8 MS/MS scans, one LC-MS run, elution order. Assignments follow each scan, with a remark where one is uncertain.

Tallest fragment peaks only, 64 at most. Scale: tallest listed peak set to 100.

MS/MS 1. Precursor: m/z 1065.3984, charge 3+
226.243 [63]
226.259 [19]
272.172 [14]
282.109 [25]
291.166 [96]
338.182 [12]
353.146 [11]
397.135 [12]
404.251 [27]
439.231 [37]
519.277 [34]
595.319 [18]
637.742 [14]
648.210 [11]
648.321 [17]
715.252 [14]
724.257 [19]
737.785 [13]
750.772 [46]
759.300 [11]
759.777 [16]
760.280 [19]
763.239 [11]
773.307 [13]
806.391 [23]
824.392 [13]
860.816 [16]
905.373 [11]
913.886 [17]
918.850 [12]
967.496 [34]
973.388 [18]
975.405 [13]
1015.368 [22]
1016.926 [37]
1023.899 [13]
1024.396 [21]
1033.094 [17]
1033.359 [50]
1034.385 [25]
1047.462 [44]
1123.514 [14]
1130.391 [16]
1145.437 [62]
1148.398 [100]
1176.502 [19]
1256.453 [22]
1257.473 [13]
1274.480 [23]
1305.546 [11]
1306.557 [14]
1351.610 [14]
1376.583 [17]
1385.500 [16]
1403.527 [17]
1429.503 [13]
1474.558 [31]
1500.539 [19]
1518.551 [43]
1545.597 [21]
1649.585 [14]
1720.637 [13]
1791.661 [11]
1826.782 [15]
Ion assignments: {"291.17": "y3", "404.25": "y4", "519.28": "y5", "648.32": "y6", "806.39": "y8", "973.39": "y9", "1145.44": "y11", "1274.48": "y12", "637.74": "y12++", "1403.53": "y13", "1474.56": "y14", "737.79": "y14++", "1545.60": "y15", "773.31": "y15++", "1023.90": "y20++", "648.21": "b7", "763.24": "b8", "1148.40": "b13", "1518.55": "b17", "1649.59": "b18", "1720.64": "b19", "1791.66": "b20", "1047.46": "y11-H3PO4", "1176.50": "y12-H3PO4", "1305.55": "y13-H3PO4", "1385.50": "y13-H2O", "1376.58": "y14-H3PO4", "1015.37": "b12-H2O", "1130.39": "b13-H2O", "1429.50": "b16-H2O", "1500.54": "b17-H2O", "1024.40": "y20++ iso1", "1306.56": "y13-H3PO4 iso1"}
Sequence: TSN(+0.98)GDGDDGGGVDPDSAMAAEEGDS(+79.97)GTEDLSGK
Probability: 90%
Bond coverage: 15 of 32
Order not fixed by the main ion series: T1-D7, G9-D13, P14-A17, G23-D24, G26-T27, S31-K33

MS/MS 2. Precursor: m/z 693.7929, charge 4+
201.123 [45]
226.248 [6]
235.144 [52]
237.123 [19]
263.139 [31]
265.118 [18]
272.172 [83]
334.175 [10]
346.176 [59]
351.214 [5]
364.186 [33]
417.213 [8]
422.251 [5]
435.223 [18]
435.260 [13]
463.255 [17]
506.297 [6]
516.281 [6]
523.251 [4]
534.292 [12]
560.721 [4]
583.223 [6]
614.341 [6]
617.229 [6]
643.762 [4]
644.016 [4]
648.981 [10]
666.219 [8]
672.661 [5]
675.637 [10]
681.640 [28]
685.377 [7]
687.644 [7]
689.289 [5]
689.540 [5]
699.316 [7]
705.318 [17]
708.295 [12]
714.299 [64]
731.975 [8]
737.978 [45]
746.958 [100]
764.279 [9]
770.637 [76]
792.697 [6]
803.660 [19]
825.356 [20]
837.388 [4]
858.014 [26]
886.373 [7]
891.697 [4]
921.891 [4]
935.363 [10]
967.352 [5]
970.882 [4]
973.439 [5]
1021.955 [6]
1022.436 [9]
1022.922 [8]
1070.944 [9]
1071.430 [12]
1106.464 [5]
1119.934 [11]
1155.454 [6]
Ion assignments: {"272.17": "y2", "583.22": "y5", "666.22": "y11++", "764.28": "y13++", "1119.93": "y19++", "746.96": "y19+++", "1155.45": "y20++", "770.64": "y20+++", "803.66": "y21+++", "858.01": "y22+++", "643.76": "y22++++", "891.70": "y23+++", "201.12": "b2", "364.19": "b3", "463.26": "b4", "534.29": "b5", "967.35": "y9-H3PO4", "617.23": "y11-H3PO4++", "1070.94": "y19-H3PO4++", "1106.46": "y20-H3PO4++", "346.18": "b3-H2O", "516.28": "b5-H2O", "1022.44": "b18-NH3++", "435.26": "a4", "506.30": "a5", "689.29": "precursor-H2O++++", "689.54": "precursor-NH3++++", "235.14": "internal YV-CO", "237.12": "internal TY-CO", "263.14": "internal YV", "265.12": "internal TY", "334.18": "internal YVA", "351.21": "internal PPR", "422.25": "internal APPR", "435.22": "internal TYVA", "644.02": "y22++++ iso1"}
Sequence: VTYVAPPRPPS(+79.97)PVHEGS(+79.97)EEGSS(+79.97)PR
Probability: 70%
Other candidates: VTYVAPPRPPS(+79.97)PVHEGS(+79.97)EEGS(+79.97)SPR - 10%; VTYVAPPRPPS(+79.97)PVHEGSEEGS(+79.97)S(+79.97)PR - 5%; another sequence or form - 15%

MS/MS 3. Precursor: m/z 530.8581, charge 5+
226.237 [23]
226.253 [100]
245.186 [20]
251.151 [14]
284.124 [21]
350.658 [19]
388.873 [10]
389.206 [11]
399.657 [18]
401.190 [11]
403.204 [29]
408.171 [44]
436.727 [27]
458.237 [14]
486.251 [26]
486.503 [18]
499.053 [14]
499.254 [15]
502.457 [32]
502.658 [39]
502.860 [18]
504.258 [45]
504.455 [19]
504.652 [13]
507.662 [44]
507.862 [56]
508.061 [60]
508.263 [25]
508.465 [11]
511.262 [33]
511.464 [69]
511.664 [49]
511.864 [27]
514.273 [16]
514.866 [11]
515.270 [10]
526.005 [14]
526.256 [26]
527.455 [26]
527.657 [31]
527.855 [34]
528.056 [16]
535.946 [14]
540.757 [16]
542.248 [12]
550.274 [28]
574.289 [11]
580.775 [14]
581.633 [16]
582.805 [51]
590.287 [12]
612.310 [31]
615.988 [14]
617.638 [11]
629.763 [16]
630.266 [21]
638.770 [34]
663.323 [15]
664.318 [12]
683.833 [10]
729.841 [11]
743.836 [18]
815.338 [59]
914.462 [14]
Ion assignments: {"403.20": "y3", "550.27": "y4", "664.32": "y5", "401.19": "y6++", "914.46": "y7", "514.27": "y8++", "582.81": "y9++", "388.87": "y9+++", "535.95": "y14+++", "581.63": "y15+++", "638.77": "b12++", "743.84": "b14++", "574.29": "y9-NH3++", "612.31": "b6-H3PO4", "629.76": "b12-H2O++", "511.26": "precursor-H3PO4^5", "527.46": "precursor-NH3^5", "663.32": "precursor++++", "389.21": "y9+++ iso1", "511.46": "precursor-H3PO4^5 iso1", "511.66": "precursor-H3PO4^5 iso2", "511.86": "precursor-H3PO4^5 iso3", "527.66": "precursor-NH3^5 iso1", "527.86": "precursor-NH3^5 iso2", "528.06": "precursor-NH3^5 iso3", "630.27": "b12-H2O++ iso1"}
Sequence: S(+79.97)SRPTTPTHGSSPIHLLHNFNNR
Probability: 30%
Other candidates: SS(+79.97)RPTTPTHGSSPIHLLHNFNNR - 25%; SSRPTT(+79.97)PTHGSSPIHLLHNFNNR - 20%; SSRPT(+79.97)TPTHGSSPIHLLHNFNNR - 15%

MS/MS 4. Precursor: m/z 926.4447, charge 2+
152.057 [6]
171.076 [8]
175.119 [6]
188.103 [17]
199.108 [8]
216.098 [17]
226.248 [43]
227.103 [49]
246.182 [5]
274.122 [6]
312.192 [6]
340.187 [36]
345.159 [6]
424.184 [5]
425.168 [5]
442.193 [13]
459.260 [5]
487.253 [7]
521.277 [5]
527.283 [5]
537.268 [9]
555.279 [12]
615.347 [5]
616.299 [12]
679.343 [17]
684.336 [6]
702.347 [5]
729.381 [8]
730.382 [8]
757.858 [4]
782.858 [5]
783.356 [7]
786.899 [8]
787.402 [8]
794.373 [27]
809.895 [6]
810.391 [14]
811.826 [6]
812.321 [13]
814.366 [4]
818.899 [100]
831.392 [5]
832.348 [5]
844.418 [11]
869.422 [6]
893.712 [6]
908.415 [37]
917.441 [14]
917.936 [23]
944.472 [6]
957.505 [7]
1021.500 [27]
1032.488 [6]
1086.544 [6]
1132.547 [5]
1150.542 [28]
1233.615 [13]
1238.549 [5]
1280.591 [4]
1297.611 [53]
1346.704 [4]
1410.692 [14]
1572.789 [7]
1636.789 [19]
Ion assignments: {"246.18": "y2", "521.28": "y4", "679.34": "y6", "794.37": "y7", "908.42": "y8", "1021.50": "y9", "1150.54": "y10", "1297.61": "y11", "1410.69": "y12", "1636.79": "y14", "818.90": "y14++", "869.42": "y15++", "216.10": "b2", "442.19": "b4", "555.28": "b5", "702.35": "b6", "831.39": "b7", "944.47": "b8", "615.35": "y6-CH4SO", "844.42": "y8-CH4SO", "957.51": "y9-CH4SO", "1086.54": "y10-CH4SO", "1233.62": "y11-CH4SO", "1280.59": "y11-NH3", "1346.70": "y12-CH4SO", "1572.79": "y14-CH4SO", "786.90": "y14-CH4SO++", "809.90": "y14-H2O++", "810.39": "y14-NH3++", "424.18": "b4-H2O", "425.17": "b4-NH3", "537.27": "b5-H2O", "684.34": "b6-H2O", "814.37": "b7-NH3", "188.10": "a2", "527.28": "a5", "917.44": "precursor-H2O++", "917.94": "precursor-NH3++", "199.11": "internal TP", "227.10": "internal PE", "340.19": "internal PEI", "487.25": "internal PEIF", "616.30": "internal PEIFE", "729.38": "internal PEIFEL", "787.40": "y14-CH4SO++ iso1"}
Sequence: NTPEIFELNN(+0.98)GTM(+15.99)QVK
Probability: 99%
Bond coverage: 11 of 15
Order not fixed by the main ion series: P3-E4, G11-T12, M13-Q14, V15-K16

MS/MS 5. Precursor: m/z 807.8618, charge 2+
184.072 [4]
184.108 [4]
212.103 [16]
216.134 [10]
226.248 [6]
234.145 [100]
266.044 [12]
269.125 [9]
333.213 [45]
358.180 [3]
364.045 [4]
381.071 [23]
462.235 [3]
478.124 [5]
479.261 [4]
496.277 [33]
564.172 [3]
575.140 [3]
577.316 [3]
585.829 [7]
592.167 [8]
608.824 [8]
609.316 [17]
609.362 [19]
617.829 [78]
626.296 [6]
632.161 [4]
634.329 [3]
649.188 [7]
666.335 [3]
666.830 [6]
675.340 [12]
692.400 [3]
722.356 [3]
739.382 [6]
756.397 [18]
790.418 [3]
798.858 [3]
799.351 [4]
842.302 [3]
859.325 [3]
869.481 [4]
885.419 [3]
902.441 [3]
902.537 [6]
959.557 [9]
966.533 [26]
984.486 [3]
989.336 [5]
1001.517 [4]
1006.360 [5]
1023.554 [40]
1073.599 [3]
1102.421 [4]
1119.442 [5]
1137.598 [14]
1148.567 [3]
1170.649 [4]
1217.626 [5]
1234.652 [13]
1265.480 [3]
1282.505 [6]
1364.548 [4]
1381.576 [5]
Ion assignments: {"234.15": "y2", "333.21": "y3", "496.28": "y4", "609.36": "y5", "756.40": "y6", "869.48": "y7", "966.53": "y8", "1023.55": "y9", "1137.60": "y10", "1234.65": "y11", "617.83": "y11++", "675.34": "y12++", "266.04": "b2", "381.07": "b3", "478.12": "b4", "592.17": "b5", "649.19": "b6", "859.33": "b8", "1006.36": "b9", "1119.44": "b10", "1282.51": "b11", "1381.58": "b12", "216.13": "y2-H2O", "692.40": "y6-CH4SO", "902.54": "y8-CH4SO", "959.56": "y9-CH4SO", "1073.60": "y10-CH4SO", "1170.65": "y11-CH4SO", "1217.63": "y11-NH3", "585.83": "y11-CH4SO++", "608.82": "y11-H2O++", "609.32": "y11-NH3++", "666.34": "y12-H2O++", "666.83": "y12-NH3++", "364.05": "b3-NH3", "575.14": "b5-NH3", "632.16": "b6-NH3", "842.30": "b8-NH3", "989.34": "b9-NH3", "1102.42": "b10-NH3", "1265.48": "b11-NH3", "1364.55": "b12-NH3", "564.17": "a5", "798.86": "precursor-H2O++", "799.35": "precursor-NH3++", "184.11": "internal PN-CO", "212.10": "internal PN", "269.13": "internal PNG", "358.18": "internal PLM(+15.99)", "479.26": "internal PNGPL", "626.30": "internal PNGPLM(+15.99)", "634.33": "internal PLM(+15.99)LY"}
Sequence: NC(+47.98)DPNGPLM(+15.99)LYVSK
Probability: 90%
Bond coverage: 11 of 13
From protein: Elongation factor 2 (LOS1, Q9ASR1)
Order not fixed by the main ion series: N1-C2, S13-K14

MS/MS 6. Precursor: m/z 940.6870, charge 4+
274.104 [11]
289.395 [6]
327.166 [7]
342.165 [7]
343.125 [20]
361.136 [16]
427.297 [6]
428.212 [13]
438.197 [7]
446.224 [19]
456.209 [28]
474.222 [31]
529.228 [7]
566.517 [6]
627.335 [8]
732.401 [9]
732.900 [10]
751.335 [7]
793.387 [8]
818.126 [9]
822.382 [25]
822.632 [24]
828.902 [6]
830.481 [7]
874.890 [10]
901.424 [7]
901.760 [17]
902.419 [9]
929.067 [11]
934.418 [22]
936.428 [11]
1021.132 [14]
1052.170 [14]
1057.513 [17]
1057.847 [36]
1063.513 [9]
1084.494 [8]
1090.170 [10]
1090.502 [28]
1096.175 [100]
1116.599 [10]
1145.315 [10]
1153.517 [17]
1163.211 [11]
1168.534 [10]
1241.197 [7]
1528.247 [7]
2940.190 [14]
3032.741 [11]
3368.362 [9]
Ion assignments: {"830.48": "y8", "1116.60": "y11", "627.34": "y12++", "732.40": "y14++", "1168.53": "y23++", "1063.51": "y31+++", "274.10": "b3", "361.14": "b4", "474.22": "b5", "343.13": "b4-H2O", "456.21": "b5-H2O", "446.22": "a5", "327.17": "internal PQT", "529.23": "internal PQTSD", "732.90": "y14++ iso1"}
Sequence: SGESLPQTSDLGNHSNTTTGGSS(+79.97)PLHQSAAGISLVDR as its M+1 isotope
Probability: 45%
Other candidates: SGESLPQTSDLGNHSNTTTGGS(+79.97)SPLHQSAAGISLVDR as its M+1 isotope - 10%; SGESLPQTSDLGNHS(+79.97)NTTTGGSSPLHQSAAGISLVDR as its M+1 isotope - 10%; SGESLPQTS(+79.97)DLGNHSNTTTGGSSPLHQSAAGISLVDR as its M+1 isotope - 5%; another sequence or form - 30%

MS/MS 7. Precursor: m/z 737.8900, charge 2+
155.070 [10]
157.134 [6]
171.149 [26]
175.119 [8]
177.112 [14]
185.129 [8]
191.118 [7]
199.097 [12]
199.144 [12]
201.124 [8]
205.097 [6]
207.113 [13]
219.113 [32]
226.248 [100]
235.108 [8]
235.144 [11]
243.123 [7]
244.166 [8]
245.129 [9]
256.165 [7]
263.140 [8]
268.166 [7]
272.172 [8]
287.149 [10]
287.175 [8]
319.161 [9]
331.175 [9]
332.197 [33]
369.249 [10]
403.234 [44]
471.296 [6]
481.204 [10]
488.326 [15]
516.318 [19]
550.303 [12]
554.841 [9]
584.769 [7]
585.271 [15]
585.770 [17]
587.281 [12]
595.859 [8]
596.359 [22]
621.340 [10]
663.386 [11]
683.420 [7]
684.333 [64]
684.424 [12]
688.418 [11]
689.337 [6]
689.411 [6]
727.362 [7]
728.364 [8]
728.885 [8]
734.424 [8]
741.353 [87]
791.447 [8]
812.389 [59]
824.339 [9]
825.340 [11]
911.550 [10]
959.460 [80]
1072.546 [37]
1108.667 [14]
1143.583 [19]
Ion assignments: {"319.16": "y3", "587.28": "y6", "684.33": "y7", "741.35": "y8", "812.39": "y9", "959.46": "y10", "1072.55": "y11", "1143.58": "y12", "219.11": "b2", "332.20": "b3", "403.23": "b4", "516.32": "b5", "663.39": "b6", "734.42": "b7", "791.45": "b8", "191.12": "a2", "488.33": "a5", "728.89": "precursor-H2O++", "157.13": "internal AL-CO", "185.13": "internal AL", "256.17": "internal ALA", "369.25": "internal ALAL", "481.20": "internal PPGNN(+0.98)"}
Sequence: FALALFAGPPGNN(+0.98)GK
Probability: 90%
Bond coverage: 9 of 14
Order not fixed by the main ion series: F1-A2, P10-N12, N13-K15

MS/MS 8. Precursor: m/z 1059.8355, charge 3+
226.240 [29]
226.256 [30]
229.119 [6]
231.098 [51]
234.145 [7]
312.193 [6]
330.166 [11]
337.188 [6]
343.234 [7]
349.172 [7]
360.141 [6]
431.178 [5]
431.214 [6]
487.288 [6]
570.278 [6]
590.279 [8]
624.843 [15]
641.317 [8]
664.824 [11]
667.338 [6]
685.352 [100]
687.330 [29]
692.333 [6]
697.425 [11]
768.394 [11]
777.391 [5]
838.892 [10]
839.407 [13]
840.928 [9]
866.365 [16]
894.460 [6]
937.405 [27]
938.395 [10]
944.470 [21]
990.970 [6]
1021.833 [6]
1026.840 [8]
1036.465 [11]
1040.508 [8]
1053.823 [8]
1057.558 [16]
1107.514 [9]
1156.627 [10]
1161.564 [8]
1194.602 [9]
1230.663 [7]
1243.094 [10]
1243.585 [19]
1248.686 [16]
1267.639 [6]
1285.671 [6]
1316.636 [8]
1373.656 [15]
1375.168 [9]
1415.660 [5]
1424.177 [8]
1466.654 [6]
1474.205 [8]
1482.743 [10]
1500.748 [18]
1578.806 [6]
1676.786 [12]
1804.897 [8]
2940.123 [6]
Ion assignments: {"343.23": "y3", "487.29": "y5", "697.43": "y7", "1248.69": "y12", "624.84": "y12++", "1415.66": "y13", "990.97": "y19++", "1040.51": "y20++", "1161.56": "y22++", "1243.09": "y23++", "1316.64": "y24++", "1373.66": "y25++", "1424.18": "y26++", "231.10": "b2", "330.17": "b3", "431.21": "b4", "692.33": "b6", "1230.66": "y12-H2O", "1267.64": "y24-H3PO4++", "1375.17": "y26-H3PO4++", "1026.84": "precursor-H3PO4+++", "1053.82": "precursor-NH3+++", "1243.59": "y23++ iso1"}
Sequence: TEVTNFYNQVGSHVANS(+79.97)PPGNWPIGSPVK as its M+1 isotope
Probability: 75%
Other candidates: TEVTNFYNQVGS(+79.97)HVANSPPGNWPIGSPVK as its M+1 isotope - 10%

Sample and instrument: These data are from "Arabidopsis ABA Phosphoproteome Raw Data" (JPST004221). The biological material was derived from Arabidopsis thaliana. Conditions of this sample: strain: Col-0; genotype: wild type; material: root; treatment: abscisic acid (ABA); dose: 50 µM; time: 0 min; extract: phosphopeptide enrichment (HAMMOC). Proteolysis: trypsin. MS2 spectra: HCD, acquired on Q Exactive.